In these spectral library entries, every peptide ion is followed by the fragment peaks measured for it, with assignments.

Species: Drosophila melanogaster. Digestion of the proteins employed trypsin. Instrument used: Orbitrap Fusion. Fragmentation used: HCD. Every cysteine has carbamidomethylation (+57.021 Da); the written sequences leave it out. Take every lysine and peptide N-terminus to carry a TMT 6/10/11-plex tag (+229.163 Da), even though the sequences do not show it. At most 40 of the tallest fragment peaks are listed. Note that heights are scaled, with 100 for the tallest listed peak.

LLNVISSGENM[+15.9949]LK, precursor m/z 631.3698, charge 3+
570.381,100 (b(3)+);227.964,89;376.275,82 (y(1)+)
669.448,78 (b(4)+);230.170,65 (whole tag);489.359,48 (y(2)+)
364.181,31;641.451,25 (a(4)+);603.350,23
456.339,23 (b(2)+);548.274,22;1378.966,22
343.254,22 (b(1)+);818.370,22;245.132,21
178.293,21;147.241,21;1555.538,20
120.081,20;167.407,20;1013.448,19
1340.776,19;200.113,19;274.213,19
502.298,19;519.768,18;174.149,18
265.368,18;171.229,18;229.487,17
122.669,17;293.086,17;197.343,17
718.494,17;163.689,17;178.042,17
422.209,17;142.495,16;260.250,16
203.005,15
Probability: 99%

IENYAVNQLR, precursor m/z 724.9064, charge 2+
230.170,100 (whole tag);1290.678,87;820.440,74 (b(5)+)
175.119,58 (y(1)+);749.402,52 (b(4)+);1106.557,47 (y(9)+)
586.339,41 (b(3)+);1293.688,34;977.515,31 (y(8)+)
315.259,30 (a(1)+);919.508,28 (b(6)+);343.254,24 (b(1)+)
136.076,23 (imm. Y);472.296,21 (b(2)+);1033.550,21 (b(7)+)
1219.641,20;1273.652,19;721.408,17 (a(4)+)
243.108,15 (internal NQ);158.092,14 (y(1)-NH3+);863.472,14 (y(7)+)
700.409,13 (y(6)+);513.277,12 (y(4)-NH3+);1276.664,9
271.176,9 (y(2)-NH3+);716.393,9 (p-NH3++);530.304,9 (y(4)+)
792.444,8 (a(5)+);188.159,8;1161.608,8 (b(8)+)
960.489,7 (y(8)-NH3+);132.077,7;288.203,7 (y(2)+)
629.373,7 (y(5)+);416.261,7 (y(3)+);226.082,7
176.159,7;478.193,6 (internal ENYA);116.071,6
349.150,6 (internal NYA)
Probability: 99%

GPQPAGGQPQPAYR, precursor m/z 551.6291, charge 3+
512.302,100 (b(3)+);731.383,54 (y(6)+);506.272,43 (y(4)+)
226.118,24 (internal PQ);484.308,23 (a(3)+);401.270,21
973.484,17 (y(9)+);287.191,15 (b(1)+);489.245,15 (y(4)-NH3+)
169.097,13 (internal PA);175.119,13 (y(1)+);115.087,12
256.655,12;230.170,12 (whole tag);680.392,10 (b(5)+)
141.102,10 (internal PA-CO);794.435,9 (b(7)+);652.397,8 (a(5)+)
178.628,8;115.050,7 (internal GG);321.156,7 (y(2)-NH3+)
136.076,7 (imm. Y);737.415,6 (b(6)+);242.657,6
305.181,5;922.492,5 (b(8)+);198.123,5 (internal PQ-CO)
300.166,5;956.455,5 (y(9)-NH3+);283.139,4 (internal GQP)
894.499,4 (a(8)+);1044.519,4 (y(10)+);617.304,4 (y(5)-NH3+)
411.198,4 (internal GQPQ);158.092,3 (y(1)-NH3+);384.244,3 (b(2)+)
634.328,3 (y(5)+);332.160,3 (internal PAY);811.460,3
132.077,3
Probability: 99%